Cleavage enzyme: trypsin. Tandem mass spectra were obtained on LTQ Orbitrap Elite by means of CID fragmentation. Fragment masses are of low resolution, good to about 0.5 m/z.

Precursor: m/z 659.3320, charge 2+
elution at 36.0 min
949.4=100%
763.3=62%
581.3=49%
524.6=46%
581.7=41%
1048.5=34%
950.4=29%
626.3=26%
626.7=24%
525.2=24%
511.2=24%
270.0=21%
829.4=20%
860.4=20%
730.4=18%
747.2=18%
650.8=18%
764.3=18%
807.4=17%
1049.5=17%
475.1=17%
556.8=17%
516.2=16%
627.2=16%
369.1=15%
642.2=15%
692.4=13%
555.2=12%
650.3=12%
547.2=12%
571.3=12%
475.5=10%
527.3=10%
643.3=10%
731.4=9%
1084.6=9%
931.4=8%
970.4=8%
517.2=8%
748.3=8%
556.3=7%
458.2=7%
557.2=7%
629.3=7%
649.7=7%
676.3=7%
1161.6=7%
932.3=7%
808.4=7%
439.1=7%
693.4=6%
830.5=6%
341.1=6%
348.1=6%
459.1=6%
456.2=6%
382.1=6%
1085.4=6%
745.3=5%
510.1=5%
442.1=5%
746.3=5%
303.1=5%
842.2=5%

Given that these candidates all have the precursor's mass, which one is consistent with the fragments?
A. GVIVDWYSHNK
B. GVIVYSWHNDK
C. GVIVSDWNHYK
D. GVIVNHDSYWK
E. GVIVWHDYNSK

Answer: E
Per candidate, the matched b and y ions number 8 for A, 8 for B, 11 for C, 8 for D and 18 for E.

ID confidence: secure, 99%
Identified fragments: 348.1 y3 | 369.1 b4 | 511.2 y4 | 524.6 y8++ | 527.3 a5 | 555.2 b5 | 581.3 y9++ | 626.3 y5 | 650.3 parent-H2O++ | 692.4 b6 | 693.4 b6 M+1 | 745.3 y6-H2O | 763.3 y6 | 764.3 y6 M+1 | 807.4 b7 | 808.4 b7 M+1 | 931.4 y7-H2O | 949.4 y7 | 950.4 y7 M+1 | 970.4 b8 | 1048.5 y8 | 1049.5 y8 M+1 | 1084.6 b9 | 1161.6 y9